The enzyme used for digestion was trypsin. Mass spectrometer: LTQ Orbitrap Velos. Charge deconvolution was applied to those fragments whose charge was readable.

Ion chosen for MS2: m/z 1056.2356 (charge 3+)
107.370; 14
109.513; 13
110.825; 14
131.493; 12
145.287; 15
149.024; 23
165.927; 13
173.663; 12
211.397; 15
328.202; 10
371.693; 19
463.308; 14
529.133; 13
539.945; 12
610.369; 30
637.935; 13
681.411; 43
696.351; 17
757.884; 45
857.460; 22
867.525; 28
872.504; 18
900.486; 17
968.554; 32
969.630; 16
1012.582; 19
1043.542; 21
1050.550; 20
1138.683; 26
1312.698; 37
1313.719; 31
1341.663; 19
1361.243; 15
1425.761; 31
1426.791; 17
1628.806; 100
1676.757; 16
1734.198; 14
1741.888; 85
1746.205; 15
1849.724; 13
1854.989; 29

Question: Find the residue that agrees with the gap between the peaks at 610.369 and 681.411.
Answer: That is a gap of 71.042, so it matches alanine (A) (residue mass 71.037).

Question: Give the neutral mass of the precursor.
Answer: First m/z − 1.00728, then × 3: 3165.685 Da.

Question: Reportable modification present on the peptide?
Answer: Yes; a TMT 6/10/11-plex tag on the N-terminus, propionamide on C15 and a TMT 6/10/11-plex tag on K24.

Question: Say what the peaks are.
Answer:
ion	m/z
y2	463.308
y3	610.369
y4	681.411
y6	867.525
y7	968.554
y9	1138.683
y10	1312.698
b7	1012.582
b11 2+	757.884
b12	1628.806
b13	1741.888
b14	1854.989
b16 2+	1043.542
precursor-NH3 3+	1050.550

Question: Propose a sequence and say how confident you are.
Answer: (tmt)-ADQELLLYSHDNIIC(pam)GITSVAFSK(tmt) (near certain, 99%)

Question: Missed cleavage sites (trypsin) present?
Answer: No missed cleavages.

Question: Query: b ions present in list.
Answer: b7, b11, b12, b13, b14 and b16.

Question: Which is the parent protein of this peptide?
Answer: Guanine nucleotide-binding protein subunit beta-4 (Gnb4, P29387), residues 257 to 280.